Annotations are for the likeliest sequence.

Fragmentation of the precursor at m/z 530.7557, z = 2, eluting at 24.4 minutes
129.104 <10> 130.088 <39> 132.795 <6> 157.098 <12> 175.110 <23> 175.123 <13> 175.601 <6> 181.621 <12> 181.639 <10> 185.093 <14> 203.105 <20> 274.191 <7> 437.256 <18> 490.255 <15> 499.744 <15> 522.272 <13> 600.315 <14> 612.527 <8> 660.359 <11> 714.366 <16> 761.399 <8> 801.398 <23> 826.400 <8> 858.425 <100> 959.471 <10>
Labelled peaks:
175.123,y1
274.191,y2
437.256,y3
714.366,y5
801.398,y6
858.425,y7
959.471,y8
203.105,b2
185.093,b2-H2O
175.110,a2
Best hit: TTGSNYYVR [0.99]
Calculated mass: 1059.4985 Da | Precursor error: -1.6 ppm | Share of listed intensity explained: 57% | Cleavages seen: 7 of 8 | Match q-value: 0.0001 | Specificity: one end was not made by the enzyme | Stretches of unproven order: N5-Y6

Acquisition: The analysed material came from Arabidopsis thaliana. Experimental condition: genotype: DCS1 overexpression (YFP tag); treatment: immunoprecipitation bait DCS1 (YFP tag). Digestion was done with trypsin. Acquisition details: instrument Orbitrap Fusion, fragmentation HCD.